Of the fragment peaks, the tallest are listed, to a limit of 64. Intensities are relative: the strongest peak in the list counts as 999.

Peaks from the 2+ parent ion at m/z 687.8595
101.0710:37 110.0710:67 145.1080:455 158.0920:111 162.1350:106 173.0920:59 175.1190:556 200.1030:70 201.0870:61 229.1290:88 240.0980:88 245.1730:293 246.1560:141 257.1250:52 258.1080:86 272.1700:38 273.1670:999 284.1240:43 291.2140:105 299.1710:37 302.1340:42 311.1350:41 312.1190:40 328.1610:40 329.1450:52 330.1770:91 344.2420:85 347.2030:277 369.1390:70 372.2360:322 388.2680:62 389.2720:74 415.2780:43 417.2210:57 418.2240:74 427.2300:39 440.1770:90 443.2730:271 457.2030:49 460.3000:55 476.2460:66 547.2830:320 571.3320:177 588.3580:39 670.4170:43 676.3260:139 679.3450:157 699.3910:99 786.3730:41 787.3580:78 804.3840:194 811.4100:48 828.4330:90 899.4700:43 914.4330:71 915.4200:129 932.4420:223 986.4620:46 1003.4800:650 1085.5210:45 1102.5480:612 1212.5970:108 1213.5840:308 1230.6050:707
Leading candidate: (+144.10)-QVAQQEAETAR (secure)
Modifications: an iTRAQ 4-plex tag on the N-terminus
Elemental formula: C53[13C]3H95N18[15N]O21
Calculated monoisotopic mass: 1373.7021 Da
Error: +1.7 ppm
Backbone bonds with an ion: 10 of 10
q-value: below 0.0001
Organism: Mus musculus
Neutral mass: 1373.704 Da
Order not shown by the fragments: none
Fragment assignments: y1 = 175.1190 | y2 = 246.1560 | y3 = 347.2030 | y4 = 476.2460 | y5 = 547.2830 | y6 = 676.3260 | y7 = 804.3840 | y8 = 932.4420 | y9 = 1003.4800 | y10 = 1102.5480 | b1 = 273.1670 | b2 = 372.2360 | b3 = 443.2730 | b4 = 571.3320 | b5 = 699.3910 | b6 = 828.4330 | b7 = 899.4700 | y1-NH3 = 158.0920 | y2-NH3 = 229.1290 | y3-NH3 = 330.1770 | y7-H2O = 786.3730 | y7-NH3 = 787.3580 | y8-H2O = 914.4330 | y8-NH3 = 915.4200 | y9-NH3 = 986.4620 | y10-NH3 = 1085.5210 | b6-NH3 = 811.4100 | a1 = 245.1730 | a2 = 344.2420 | a3 = 415.2780 | parent-NH3^2 = 679.3450 | internal TA = 173.0920 | internal AQ = 200.1030 | internal EA = 201.0870 | internal QE-H2O = 240.0980 | internal QQ = 257.1250 | internal QE = 258.1080 | internal AET-H2O = 284.1240 | internal VAQ = 299.1710 | internal AET = 302.1340 | internal QEA-H2O = 311.1350 | internal AQQ = 328.1610 | internal QEA = 329.1450 | internal VAQQ = 427.2300 | internal AQQE = 457.2030 | imm(Q) = 101.0710 | whole tag = 145.1080

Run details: The biological source of the sample is Mus musculus. Recorded for this sample: material: sperm; itraq mix: Cmtm4 knockout and wild type. Enzymatic digestion was performed using trypsin. The data come from Q Exactive.